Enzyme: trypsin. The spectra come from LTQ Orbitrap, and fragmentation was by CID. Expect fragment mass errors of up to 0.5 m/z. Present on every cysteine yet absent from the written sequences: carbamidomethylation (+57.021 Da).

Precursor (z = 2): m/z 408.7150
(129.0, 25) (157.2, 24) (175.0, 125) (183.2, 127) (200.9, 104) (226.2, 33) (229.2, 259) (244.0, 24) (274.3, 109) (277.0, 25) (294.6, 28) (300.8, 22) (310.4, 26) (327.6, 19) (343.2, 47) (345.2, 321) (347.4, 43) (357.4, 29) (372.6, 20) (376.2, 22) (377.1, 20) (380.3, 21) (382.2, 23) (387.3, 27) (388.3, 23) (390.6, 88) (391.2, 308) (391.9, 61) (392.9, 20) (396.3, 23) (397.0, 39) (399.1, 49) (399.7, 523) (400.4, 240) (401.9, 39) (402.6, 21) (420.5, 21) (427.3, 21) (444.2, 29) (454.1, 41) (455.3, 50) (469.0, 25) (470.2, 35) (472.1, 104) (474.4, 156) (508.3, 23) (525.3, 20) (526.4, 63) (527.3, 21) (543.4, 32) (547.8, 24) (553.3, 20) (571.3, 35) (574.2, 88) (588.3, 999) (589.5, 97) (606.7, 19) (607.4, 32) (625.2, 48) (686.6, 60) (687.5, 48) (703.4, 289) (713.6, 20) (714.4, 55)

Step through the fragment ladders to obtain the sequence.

For the precursor at m/z 408.7150 in charge state 2+, the neutral mass is 815.415 Da.

y-ion series, C-terminus onward, starting at 19.018 (water plus a proton):
y1 175.0: +156.0 = R
y2 274.3: +99.3 = V
y3 345.2: +70.9 = A
y4 474.4: +129.2 = E
y5 588.3: +113.9 = N
y6 703.4: +115.1 = D
From: last y ion; to: whole peptide (MH+); difference: 113.0 = L/I

We read the b series from the N-terminus, starting from a proton (1.007):
b2 229.2: +228.2 = possibly D + L/I, or E + V, or M + P, or N + N (order not shown)
b3 343.2: +114.0 = N
b5 543.4: +200.2 = possibly A + E, or L/I + S, or T + V (order not shown)
Difference between MH+ less water and the last b ion: 255.0 = possibly R + V (order not shown)

Matched to LDNEAVR, 815.414 Da calc. Note that the steps do not separate L from I.

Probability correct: 99%
Fragment annotation: 157.2 = y1-H2O | 175.0 = y1 | 229.2 = b2 | 274.3 = y2 | 343.2 = b3 | 345.2 = y3 | 399.7 = p-H2O^2 | 455.3 = b4-NH3 | 474.4 = y4 | 525.3 = b5-H2O | 543.4 = b5 | 571.3 = y5-NH3 | 588.3 = y5 | 625.2 = b6-NH3 | 703.4 = y6